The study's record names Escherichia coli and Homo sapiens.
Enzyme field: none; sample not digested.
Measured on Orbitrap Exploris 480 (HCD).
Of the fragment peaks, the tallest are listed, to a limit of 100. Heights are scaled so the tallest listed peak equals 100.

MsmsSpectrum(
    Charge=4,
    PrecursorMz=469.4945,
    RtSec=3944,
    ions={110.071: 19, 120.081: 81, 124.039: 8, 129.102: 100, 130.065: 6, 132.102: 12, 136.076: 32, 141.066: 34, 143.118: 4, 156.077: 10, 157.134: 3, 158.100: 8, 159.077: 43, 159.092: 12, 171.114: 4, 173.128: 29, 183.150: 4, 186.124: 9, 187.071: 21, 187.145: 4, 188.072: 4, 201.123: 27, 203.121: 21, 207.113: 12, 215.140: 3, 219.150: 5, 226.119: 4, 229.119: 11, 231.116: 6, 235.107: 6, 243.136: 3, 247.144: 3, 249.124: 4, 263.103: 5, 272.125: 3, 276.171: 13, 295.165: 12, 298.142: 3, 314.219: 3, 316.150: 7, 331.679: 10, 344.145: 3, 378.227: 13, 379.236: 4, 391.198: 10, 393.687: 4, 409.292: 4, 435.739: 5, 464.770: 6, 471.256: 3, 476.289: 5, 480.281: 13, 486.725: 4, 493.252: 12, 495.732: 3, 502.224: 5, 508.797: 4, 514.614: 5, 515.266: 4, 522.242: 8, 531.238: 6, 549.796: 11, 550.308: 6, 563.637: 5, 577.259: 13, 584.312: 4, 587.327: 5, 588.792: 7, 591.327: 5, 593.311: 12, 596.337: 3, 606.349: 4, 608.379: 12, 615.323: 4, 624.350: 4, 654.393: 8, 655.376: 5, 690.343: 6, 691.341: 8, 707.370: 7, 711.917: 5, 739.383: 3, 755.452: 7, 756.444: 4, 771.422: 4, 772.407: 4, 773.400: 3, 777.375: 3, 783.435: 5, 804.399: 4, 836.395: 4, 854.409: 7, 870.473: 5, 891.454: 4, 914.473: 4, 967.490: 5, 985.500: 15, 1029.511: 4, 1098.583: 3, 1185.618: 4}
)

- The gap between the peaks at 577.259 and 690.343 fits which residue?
  Between the peaks lies a gap of 113.084, matching leucine or isoleucine (L/I), for which the residue mass is 113.084.

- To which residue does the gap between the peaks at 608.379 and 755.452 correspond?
  The gap amounts to 147.073; the matching residue is phenylalanine (F) at residue mass 147.068.

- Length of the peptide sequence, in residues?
  Length: 16 residues.

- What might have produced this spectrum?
  1. GEFKDLSLDDFKGKYL: firm, 99%

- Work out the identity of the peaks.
  120.081: immonium F, 132.102: y1, 136.076: immonium Y, 159.077: a2, 187.071: b2, 188.072: b2 isotope, 295.165: y2, 298.142: int. DLS-18, 314.219: int. KGK, 316.150: int. DLS, 344.145: int. LDD, 378.227: y6^2+, 391.198: int. FKD, 435.739: y7^2+, 480.281: y4, 493.252: y8^2+, 514.614: y13^3+, 549.796: y9^2+, 563.637: y14^3+, 577.259: b5, 584.312: y10-18^2+, 593.311: y10^2+, 608.379: y5, 690.343: b6, 707.370: y12^2+, 755.452: y6, 771.422: y13^2+, 777.375: b7, 870.473: y7, 967.490: y8-18, 985.500: y8, 1098.583: y9, 1185.618: y10

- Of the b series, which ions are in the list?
  b2, b5, b6 and b7.

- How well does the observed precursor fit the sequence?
  The deviation from the calculated m/z of 469.4938 is +1.4 ppm.